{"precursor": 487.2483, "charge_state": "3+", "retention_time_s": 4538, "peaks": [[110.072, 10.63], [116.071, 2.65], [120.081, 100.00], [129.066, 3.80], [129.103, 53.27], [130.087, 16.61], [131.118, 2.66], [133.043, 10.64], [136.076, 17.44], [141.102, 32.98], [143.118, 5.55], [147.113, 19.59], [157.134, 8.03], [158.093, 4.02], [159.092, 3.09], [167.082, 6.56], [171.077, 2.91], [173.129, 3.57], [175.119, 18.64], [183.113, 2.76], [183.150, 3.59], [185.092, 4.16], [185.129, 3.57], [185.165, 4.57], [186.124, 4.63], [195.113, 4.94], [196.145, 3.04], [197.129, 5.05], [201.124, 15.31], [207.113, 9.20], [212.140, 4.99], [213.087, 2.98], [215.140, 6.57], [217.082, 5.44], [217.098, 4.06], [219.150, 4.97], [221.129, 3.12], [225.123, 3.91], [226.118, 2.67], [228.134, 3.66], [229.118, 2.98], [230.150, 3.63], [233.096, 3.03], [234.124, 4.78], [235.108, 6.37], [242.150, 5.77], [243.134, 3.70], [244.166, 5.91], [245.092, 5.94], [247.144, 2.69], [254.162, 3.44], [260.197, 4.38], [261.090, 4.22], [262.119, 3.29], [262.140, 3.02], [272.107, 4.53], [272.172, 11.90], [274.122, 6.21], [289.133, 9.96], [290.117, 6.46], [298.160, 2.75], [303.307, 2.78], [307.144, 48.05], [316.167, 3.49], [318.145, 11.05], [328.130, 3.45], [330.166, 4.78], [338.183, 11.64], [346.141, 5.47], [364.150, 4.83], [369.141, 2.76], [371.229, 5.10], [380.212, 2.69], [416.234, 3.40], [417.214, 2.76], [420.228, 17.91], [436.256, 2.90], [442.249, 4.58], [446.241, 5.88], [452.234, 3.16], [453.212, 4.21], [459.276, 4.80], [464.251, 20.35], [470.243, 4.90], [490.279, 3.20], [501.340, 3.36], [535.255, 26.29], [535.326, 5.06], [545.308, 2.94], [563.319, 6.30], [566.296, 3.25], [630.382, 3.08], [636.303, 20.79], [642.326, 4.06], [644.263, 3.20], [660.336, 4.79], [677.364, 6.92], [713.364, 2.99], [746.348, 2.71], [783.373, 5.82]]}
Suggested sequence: KTSFVNFTDIC[Carbamidomethyl]K
How sure: 99%
Modifications: carbamidomethylation on C11; Molecular formula: C65H102N16O20S; Monoisotopic mass: 1458.7177 Da; Precursor error: +3.7 ppm; Explained intensity: 51%; Protein match: Eukaryotic translation initiation factor 2 subunit 2 (Eif2s2, Q99L45); Position in protein: 214-225; Taxon: Mus musculus; Neutral mass: 1458.723 Da; Stretches of unproven order: K1-T2, S3-F4
Peak labels:
imm(F)	120.081
y1-H2O	129.103
y2	307.144
y4	535.255
y5	636.303
b4	464.251
y1	147.113
y3	420.228
y1-NH3	130.087
imm(C(cam))	133.043
y2-H2O	289.133
b6	677.364
y2-NH3	290.117
b5	563.319
b4-H2O	446.241
y6	783.373
internal FTD-H2O	346.141
a5	535.326
b2-H2O	212.140
internal FTD	364.150
b6-NH3	660.336
internal TDI	330.166
b2	230.150
b5-H2O	545.308
a4	436.256

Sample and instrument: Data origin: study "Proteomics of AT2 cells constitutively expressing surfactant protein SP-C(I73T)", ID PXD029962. Species sampled: Mus musculus. Proteomic comparison of isolated lung alveolar type 2 cells from postnatal day 21 mice. Mice carry the surfactant protein C I73T knock-in mutation, with or without AT2-specific Emc3 deletion, and are compared with controls. The aim is to see how Emc3 loss changes the proteome altered by the mutation. Sample details: strain: C57BL/6J; material: isolated lung alveolar type 2 cells; genotype: Sftpc I73T knock-in with Emc3 deletion in AT2 cells (I73T/CreERT;Emc3 flox/flox). Cleaved with trypsin. Instrument = Q Exactive HF; fragmentation = HCD.